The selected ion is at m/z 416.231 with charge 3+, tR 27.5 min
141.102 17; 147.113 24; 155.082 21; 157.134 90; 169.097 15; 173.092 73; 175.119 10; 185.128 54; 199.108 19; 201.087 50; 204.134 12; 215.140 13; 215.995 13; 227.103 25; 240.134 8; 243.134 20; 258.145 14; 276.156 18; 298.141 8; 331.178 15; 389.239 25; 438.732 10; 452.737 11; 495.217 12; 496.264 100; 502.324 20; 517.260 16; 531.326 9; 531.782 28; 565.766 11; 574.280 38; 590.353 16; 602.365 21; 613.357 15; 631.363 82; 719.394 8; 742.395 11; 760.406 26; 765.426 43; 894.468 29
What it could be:
- ALAPEYAK[Carbamidomethyl]AAGK | 70%
Peak labels: 147.113 is y1; 204.134 is y2; 531.326 is y5; 602.365 is y6; 765.426 is y7; 894.468 is y8; 496.264 is y9^2; 331.178 is y9^3; 531.782 is y10^2; 185.128 is b2; 258.145 is y3-17; 438.732 is y8-18^2; 157.134 is a2; 141.102 is int. AP-28; 169.097 is int. AP; 199.108 is int. PE-28; 227.103 is int. PE; 298.141 is int. APE

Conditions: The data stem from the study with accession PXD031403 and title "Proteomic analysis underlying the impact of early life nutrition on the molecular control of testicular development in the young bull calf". The biological material was derived from Bos taurus. Recorded for this sample: material: testes parenchyma. Digestion protease: trypsin. Tandem mass spectra were obtained on Q Exactive by means of HCD fragmentation.